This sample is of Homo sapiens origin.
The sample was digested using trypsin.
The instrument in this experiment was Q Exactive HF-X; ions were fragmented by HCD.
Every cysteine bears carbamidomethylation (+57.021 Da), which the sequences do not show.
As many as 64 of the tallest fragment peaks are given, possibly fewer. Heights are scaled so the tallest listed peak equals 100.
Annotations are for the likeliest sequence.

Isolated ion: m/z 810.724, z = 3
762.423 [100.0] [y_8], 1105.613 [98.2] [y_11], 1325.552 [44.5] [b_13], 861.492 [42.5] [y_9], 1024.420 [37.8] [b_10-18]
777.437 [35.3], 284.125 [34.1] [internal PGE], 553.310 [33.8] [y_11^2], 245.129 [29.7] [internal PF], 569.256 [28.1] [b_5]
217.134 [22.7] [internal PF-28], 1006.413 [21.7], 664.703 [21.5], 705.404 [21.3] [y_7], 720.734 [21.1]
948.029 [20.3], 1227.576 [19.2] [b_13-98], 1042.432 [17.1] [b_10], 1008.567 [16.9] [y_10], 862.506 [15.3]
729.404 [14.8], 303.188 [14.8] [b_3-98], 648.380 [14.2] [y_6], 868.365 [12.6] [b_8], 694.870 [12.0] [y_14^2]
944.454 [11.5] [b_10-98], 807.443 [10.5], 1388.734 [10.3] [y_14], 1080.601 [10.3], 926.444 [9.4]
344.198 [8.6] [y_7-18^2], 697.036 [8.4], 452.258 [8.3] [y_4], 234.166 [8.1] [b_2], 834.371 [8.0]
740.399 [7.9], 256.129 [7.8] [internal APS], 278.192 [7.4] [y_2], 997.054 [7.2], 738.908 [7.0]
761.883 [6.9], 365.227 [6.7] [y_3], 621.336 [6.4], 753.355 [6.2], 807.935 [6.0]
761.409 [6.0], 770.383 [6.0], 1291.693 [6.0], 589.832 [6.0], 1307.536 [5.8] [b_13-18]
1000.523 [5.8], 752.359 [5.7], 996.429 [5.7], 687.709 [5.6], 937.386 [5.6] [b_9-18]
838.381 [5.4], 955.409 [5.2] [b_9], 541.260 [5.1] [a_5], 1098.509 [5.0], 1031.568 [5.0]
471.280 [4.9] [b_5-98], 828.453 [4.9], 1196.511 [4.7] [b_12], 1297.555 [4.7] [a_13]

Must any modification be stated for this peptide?
Yes (a heavy SILAC label on R1, phosphorylation on S3 and a heavy SILAC label on R24).

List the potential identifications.
R(+6)AS(ph)PAPSDSSPGEPFVGGPVSSPR(+6)
Certainty: near certain, 99%
Alternatives: none

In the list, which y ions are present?
y2, y3, y4, y6, y7, y8, y9, y10, y11 and y14.

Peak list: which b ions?
b2, b5, b8, b9, b10, b12 and b13.